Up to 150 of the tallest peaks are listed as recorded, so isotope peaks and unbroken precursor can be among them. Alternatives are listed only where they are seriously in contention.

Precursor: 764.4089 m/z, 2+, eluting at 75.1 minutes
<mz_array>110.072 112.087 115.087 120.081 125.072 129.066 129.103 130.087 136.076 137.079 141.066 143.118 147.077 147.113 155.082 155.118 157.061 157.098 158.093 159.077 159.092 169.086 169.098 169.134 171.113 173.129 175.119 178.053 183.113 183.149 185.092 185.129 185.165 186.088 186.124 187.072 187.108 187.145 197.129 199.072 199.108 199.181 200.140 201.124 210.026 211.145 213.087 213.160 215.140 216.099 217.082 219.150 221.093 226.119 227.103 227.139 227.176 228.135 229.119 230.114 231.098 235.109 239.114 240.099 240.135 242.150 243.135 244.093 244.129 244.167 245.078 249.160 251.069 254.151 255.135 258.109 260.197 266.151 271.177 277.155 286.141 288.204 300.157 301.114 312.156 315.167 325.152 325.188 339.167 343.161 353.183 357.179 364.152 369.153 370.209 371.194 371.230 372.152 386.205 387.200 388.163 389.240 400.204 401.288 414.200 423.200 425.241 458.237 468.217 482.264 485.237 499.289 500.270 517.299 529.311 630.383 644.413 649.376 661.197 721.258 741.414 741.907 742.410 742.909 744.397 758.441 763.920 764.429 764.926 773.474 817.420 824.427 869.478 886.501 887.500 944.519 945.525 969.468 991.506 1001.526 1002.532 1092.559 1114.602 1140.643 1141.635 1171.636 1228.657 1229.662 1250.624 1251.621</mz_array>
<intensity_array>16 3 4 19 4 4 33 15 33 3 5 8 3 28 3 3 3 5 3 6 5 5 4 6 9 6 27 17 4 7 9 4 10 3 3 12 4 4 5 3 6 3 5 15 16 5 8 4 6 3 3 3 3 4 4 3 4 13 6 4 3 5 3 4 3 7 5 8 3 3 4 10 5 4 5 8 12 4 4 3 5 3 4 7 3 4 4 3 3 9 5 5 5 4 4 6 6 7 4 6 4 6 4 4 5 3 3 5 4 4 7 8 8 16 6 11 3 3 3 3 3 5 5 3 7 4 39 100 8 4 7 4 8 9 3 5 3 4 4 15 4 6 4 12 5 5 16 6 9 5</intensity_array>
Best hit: ADIGGLDQQIQEIK [99%]
Modified residues: none
Monoisotopic mass: 1526.7940 Da
Precursor error: +6.0 ppm
Matched intensity: 29%
Bonds covered: 12 of 13
Cleavage: one end was not made by the enzyme
Annotation: 129.103 = y1-H2O, 130.087 = y1-NH3, 147.113 = y1, 159.077 = a2, 187.072 = b2, 228.135 = internal-IGG, 260.197 = y2, 286.141 = internal-DIG, 300.157 = b3, 339.167 = b4-H2O, 343.161 = internal-DIGG, 353.183 = internal-IQE-H2O, 357.179 = b4, 370.209 = internal-QQI, 371.194 = internal-IQE, 371.230 = y3-H2O, 372.152 = internal-DQQ, 386.205 = a5, 389.240 = y3, 414.200 = b5, 485.237 = internal-LDQQ, 499.289 = y4-H2O, 500.270 = y4-NH3, 517.299 = y4, 630.383 = y5, 741.414 = y6-NH3, 758.441 = y6, 869.478 = y7-NH3, 886.501 = y7, 887.500 = y7 13C, 1001.526 = y8, 1002.532 = y8 13C, 1114.602 = y9, 1171.636 = y10, 1228.657 = y11, 1229.662 = y11 13C

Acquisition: The digestion used trypsin. Setup: Q Exactive, HCD.